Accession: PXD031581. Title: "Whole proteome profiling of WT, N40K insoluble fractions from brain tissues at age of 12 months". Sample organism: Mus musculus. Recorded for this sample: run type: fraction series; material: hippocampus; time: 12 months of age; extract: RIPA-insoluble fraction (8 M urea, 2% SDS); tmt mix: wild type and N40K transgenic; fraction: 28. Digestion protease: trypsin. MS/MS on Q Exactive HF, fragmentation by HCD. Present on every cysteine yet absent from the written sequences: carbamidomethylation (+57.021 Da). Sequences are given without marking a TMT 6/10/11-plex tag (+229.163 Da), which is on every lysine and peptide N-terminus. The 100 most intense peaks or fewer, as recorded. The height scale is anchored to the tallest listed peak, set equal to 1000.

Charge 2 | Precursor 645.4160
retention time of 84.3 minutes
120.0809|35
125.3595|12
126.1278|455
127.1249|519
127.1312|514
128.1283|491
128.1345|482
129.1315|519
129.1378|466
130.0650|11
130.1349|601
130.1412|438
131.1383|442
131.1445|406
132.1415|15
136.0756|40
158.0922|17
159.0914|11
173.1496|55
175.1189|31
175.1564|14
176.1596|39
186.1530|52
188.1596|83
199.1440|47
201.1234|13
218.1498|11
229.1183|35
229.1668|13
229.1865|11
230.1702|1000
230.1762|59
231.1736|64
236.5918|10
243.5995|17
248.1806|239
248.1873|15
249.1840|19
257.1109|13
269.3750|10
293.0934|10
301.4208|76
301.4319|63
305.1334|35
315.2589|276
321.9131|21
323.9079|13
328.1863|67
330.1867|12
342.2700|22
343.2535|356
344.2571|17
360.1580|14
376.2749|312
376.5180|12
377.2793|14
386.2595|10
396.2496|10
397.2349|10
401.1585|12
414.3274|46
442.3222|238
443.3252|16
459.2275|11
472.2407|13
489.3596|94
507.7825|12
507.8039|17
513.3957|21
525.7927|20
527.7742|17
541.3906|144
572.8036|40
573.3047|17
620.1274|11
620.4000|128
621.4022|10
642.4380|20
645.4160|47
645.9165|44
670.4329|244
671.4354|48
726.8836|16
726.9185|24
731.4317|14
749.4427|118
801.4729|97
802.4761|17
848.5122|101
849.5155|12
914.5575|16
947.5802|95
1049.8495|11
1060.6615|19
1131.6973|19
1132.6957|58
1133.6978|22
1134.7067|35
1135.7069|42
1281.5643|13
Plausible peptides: {"IVVEMIK": 0.99}
Error: -1.5 ppm; Matched intensity: 86%; Backbone bonds with an ion: 6 of 6; From protein: Exportin-5 (Xpo5, Q924C1); Residues: 119-125; Measured neutral mass: 1288.817 Da; Stretches of unproven order: none
Fragment ions:
m/z 126.1278: reporter
m/z 127.1249: reporter
m/z 127.1312: reporter
m/z 128.1283: reporter
m/z 128.1345: reporter
m/z 129.1315: reporter
m/z 129.1378: reporter
m/z 130.1349: reporter
m/z 130.1412: reporter
m/z 131.1383: reporter
m/z 131.1445: reporter
m/z 132.1415: reporter iso1
m/z 199.1440: int(VV)
m/z 201.1234: int(VE-CO)
m/z 229.1183: int(VE)
m/z 230.1702: tag ion
m/z 231.1736: tag ion iso1
m/z 315.2589: a1
m/z 328.1863: int(VVE)
m/z 343.2535: b1
m/z 344.2571: b1 iso1
m/z 360.1580: int(VEM)
m/z 376.2749: y1
m/z 377.2793: y1 iso1
m/z 414.3274: a2
m/z 442.3222: b2
m/z 443.3252: b2 iso1
m/z 459.2275: int(VVEM)
m/z 489.3596: y2
m/z 513.3957: a3
m/z 541.3906: b3
m/z 620.4000: y3
m/z 621.4022: y3 iso1
m/z 642.4380: a4
m/z 645.4160: prec²⁺
m/z 645.9165: prec²⁺ iso1
m/z 670.4329: b4
m/z 671.4354: b4 iso1
m/z 731.4317: y4-H2O
m/z 749.4427: y4
m/z 801.4729: b5
m/z 802.4761: b5 iso1
m/z 848.5122: y5
m/z 849.5155: y5 iso1
m/z 914.5575: b6
m/z 947.5802: y6